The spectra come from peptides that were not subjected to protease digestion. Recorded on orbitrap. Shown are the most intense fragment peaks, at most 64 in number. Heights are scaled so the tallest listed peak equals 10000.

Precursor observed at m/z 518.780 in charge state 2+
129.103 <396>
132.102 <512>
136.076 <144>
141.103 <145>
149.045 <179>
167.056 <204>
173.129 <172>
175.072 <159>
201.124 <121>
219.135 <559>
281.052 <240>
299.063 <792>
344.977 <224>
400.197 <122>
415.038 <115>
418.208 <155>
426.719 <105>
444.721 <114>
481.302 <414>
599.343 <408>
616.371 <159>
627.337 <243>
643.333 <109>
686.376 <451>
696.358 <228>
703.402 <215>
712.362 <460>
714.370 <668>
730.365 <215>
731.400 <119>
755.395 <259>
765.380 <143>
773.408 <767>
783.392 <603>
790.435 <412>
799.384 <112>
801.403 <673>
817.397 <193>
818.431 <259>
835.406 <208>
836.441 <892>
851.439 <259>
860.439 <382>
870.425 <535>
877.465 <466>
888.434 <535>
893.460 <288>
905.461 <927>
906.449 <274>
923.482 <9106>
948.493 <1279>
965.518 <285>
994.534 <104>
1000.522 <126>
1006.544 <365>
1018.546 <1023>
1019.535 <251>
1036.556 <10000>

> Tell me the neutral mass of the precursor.
1035.545 Da, from (m/z − 1.00728) × 2.

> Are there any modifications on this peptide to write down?
No.

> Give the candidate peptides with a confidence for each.
APRRYSSSL
Match confidence: 0.99

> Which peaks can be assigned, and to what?
132.102 y1 | 219.135 y2 | 712.362 y6 | 965.518 y8 | 481.302 b4 | 731.400 b6 | 818.431 b7 | 905.461 b8 | 201.124 y2-H2O | 851.439 y7-NH3 | 948.493 y8-NH3 | 627.337 b5-NH3 | 714.370 b6-NH3 | 801.403 b7-NH3 | 888.434 b8-NH3 | 444.721 b8-NH3²⁺ | 141.103 a2 | 703.402 a6 | 790.435 a7 | 877.465 a8 | 1036.556 parent | 136.076 immonium Y

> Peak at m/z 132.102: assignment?
mz=132.102; ion=y1; description=the last residue (L), charge 1+